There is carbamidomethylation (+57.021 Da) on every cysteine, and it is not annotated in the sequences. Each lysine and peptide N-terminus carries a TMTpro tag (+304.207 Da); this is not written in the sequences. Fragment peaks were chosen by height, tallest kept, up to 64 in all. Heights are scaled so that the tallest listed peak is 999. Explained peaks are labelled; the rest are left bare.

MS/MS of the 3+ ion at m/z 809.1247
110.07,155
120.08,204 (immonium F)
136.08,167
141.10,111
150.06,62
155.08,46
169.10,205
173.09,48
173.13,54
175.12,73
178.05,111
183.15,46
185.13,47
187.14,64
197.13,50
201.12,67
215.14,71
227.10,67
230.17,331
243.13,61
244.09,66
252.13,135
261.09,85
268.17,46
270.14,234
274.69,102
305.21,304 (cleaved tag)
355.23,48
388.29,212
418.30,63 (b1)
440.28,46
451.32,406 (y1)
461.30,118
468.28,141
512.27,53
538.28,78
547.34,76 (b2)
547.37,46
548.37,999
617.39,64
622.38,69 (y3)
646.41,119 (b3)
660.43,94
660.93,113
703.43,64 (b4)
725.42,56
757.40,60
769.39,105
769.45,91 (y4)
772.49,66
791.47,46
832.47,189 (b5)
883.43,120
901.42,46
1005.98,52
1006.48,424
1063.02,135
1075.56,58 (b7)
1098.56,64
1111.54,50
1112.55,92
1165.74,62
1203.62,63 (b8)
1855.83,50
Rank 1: LEVGENEQIVQIFGNK (0.99)
PTMs: only the fixed ones; Explained intensity: 22%; Neutral mass: 2424.352 Da

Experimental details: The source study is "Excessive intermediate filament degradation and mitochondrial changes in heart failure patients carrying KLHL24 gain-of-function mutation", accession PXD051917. Organism: Homo sapiens. For digestion, trypsin was used. How were the spectra acquired? On Orbitrap Exploris 480, using HCD.